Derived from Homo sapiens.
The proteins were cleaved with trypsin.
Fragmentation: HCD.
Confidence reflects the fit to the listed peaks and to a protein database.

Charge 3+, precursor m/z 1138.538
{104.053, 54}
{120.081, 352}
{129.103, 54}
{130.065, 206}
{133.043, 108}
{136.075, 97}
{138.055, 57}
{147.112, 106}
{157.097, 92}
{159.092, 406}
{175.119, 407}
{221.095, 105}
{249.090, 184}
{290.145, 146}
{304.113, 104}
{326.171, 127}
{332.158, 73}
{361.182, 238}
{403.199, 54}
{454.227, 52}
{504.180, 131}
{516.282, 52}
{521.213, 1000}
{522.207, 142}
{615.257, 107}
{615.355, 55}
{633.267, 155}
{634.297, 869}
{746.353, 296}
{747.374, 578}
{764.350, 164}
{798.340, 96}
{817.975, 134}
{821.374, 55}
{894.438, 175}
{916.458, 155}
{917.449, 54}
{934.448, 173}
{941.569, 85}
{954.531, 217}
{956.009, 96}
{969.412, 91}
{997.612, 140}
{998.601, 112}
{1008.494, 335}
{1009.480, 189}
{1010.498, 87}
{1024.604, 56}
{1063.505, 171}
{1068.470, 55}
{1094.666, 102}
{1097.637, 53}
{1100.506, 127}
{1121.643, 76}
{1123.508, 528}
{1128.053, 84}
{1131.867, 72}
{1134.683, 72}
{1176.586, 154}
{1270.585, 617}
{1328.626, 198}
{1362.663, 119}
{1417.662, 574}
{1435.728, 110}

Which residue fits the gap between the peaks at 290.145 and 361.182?
For a gap of 71.037, the match is alanine (A), with residue mass 71.037.

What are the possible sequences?
  M(ox)TPFSAIGLELWSMTSDIFFDNFIIC(cam)ADR [high]

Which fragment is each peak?
521.213 y4, 634.297 y5, 1270.585 y10, 747.374 y6, 1417.662 y11, 1123.508 y9, 175.119 y1, 159.092 imm(W), 120.081 imm(F), 1008.494 y8, 746.353 b7-H2O, 361.182 y3, 249.090 b2, 894.438 y7, 1063.505 b10, 764.350 b7, 633.267 b6-H2O, 916.458 b9-H2O, 1176.586 b11, 290.145 y2, 504.180 y4-NH3, 1362.663 b12, 133.043 imm(C(cam)), 221.095 a2, 304.113 internal TSD, 332.158 internal PFS, 821.374 b8, 104.053 imm(M), 403.199 internal PFSA, 516.282 internal PFSAI

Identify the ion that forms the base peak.
The ion at m/z 521.213 is y4, corresponding to the last 4 residues (CADR), charge 1+.

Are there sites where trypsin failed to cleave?
Missed cleavages: none.

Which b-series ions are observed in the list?
b2, b7, b8, b10, b11 and b12.

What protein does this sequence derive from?
Calnexin (CANX, P27824), residues 416 to 444.